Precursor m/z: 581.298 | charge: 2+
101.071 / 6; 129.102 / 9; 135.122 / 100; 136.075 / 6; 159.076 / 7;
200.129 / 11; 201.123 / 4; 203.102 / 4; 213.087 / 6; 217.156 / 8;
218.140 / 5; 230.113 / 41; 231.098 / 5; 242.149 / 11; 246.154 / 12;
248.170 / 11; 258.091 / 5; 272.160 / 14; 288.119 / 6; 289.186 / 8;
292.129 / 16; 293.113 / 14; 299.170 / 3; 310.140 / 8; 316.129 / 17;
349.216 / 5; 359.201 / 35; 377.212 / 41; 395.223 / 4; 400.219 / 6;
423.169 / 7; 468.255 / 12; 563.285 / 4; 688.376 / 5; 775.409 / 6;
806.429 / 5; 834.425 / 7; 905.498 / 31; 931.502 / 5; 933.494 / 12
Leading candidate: TEGVSPPFTAR (prob. 85%); anything else (prob. 15%)
PTMs: none; Formula: C51H80N14O17; Monoisotopic mass: 1160.5826 Da; Bond coverage: 5 of 10; Observed mass: 1160.581 Da; Order not shown by the fragments: T1-E2, P6-T9, A10-R11
What each peak is: 246.154 y2 | 775.409 y7 | 288.119 b3 | 213.087 b2-H2O | 688.376 y6 | 931.502 y9 | 231.098 b2 | 203.102 a2

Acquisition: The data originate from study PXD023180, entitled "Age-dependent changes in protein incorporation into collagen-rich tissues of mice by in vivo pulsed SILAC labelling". The biological source of the sample is Mus musculus. Male mice were fed a heavy-lysine SILAC diet for 3-week pulses at different ages (weaning to 7 weeks, with or without a 3-week light chase; 12–15 weeks; 42–45 weeks). The study measured new protein incorporation into cartilage, bone, skin and plasma to follow proteome turnover during skeletal growth and ageing. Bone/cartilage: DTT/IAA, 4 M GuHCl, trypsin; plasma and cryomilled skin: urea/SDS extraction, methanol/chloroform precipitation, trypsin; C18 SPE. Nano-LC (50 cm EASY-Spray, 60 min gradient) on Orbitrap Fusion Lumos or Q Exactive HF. Recorded for this sample: treatment: pulsed SILAC heavy lysine diet. Digestion: trypsin. Fragmentation | HCD.